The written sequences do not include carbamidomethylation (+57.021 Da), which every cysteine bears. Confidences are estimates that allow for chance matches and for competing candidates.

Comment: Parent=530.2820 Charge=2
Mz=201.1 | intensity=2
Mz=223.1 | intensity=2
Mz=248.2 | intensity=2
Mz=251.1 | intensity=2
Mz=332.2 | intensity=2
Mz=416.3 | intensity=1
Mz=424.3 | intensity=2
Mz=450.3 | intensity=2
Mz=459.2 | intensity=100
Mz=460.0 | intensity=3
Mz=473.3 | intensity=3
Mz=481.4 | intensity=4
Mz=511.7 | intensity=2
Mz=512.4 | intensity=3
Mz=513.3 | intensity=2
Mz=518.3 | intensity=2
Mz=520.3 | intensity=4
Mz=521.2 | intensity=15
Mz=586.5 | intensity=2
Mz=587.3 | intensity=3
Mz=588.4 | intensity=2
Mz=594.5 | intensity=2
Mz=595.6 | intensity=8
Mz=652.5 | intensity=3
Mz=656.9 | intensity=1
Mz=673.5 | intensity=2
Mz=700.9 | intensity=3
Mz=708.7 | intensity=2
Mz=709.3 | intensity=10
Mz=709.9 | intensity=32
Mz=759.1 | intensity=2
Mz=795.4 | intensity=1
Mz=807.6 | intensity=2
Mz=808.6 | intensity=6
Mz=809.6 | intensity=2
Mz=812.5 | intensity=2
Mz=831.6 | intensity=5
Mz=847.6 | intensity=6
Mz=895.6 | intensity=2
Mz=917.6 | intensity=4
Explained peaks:
473.3,y3 +EYR[Label:13C(6)]
673.5,y5 +SL
917.6,y7 +PF
459.2,y7 2+
587.3,b6
521.2,p-H2O 2+
588.4,b6 13C
Interpretation: AAPFSLEYR[Label:13C(6)] (very likely)
Mods: a heavy SILAC label on R9
Theoretical neutral mass: 1058.5492 Da
Mass error: +0.2 ppm
Share of listed intensity explained: 50%
Backbone bonds with an ion: 3 of 8
Species: Homo sapiens
Order not shown by the fragments: P3-F4, S5-L6, E7-R9

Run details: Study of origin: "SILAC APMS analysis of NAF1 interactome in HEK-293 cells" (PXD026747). Species of origin: Homo sapiens. Affinity purification of GFP-tagged H/ACA RNP proteins (NAF1, NHP2, GAR1) from inducible HEK293 cells with SILAC labelling against control cells without the tagged protein. The aim is to map the interactome and the assembly intermediates of box H/ACA RNPs. Sample details: strain: Flp-In T-REx 293; material: cells; time: 3 h induction. Protein cleavage by trypsin. The instrument in this experiment was LTQ Orbitrap Elite. Fragments were measured at unit resolution, so match them within 0.5 m/z.